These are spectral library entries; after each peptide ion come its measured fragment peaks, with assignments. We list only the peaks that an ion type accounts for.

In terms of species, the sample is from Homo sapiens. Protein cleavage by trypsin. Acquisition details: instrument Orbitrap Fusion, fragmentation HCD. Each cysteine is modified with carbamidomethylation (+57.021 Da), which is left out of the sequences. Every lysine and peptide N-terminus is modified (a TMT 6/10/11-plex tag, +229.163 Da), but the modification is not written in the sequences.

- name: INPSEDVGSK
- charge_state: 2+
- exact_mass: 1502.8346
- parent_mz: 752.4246
mass;Abundance;ion
230.170;100;intact tag
315.258;25;a1
343.253;28;b1
376.275;13;y1
429.161;4;internal PSED
429.301;7;a2
457.296;33;b2
463.307;7;y2
520.328;21;y3
619.396;24;y4
734.425;11;y5
743.418;6;prec-H2O²⁺
743.910;6;prec-NH3²⁺
770.419;4;b5
863.464;5;y6
885.452;19;b6
950.494;7;y7
984.520;4;b7
1047.550;29;y8
1144.569;4;y9-NH3
1161.590;17;y9
END
Conf.: firm, 99%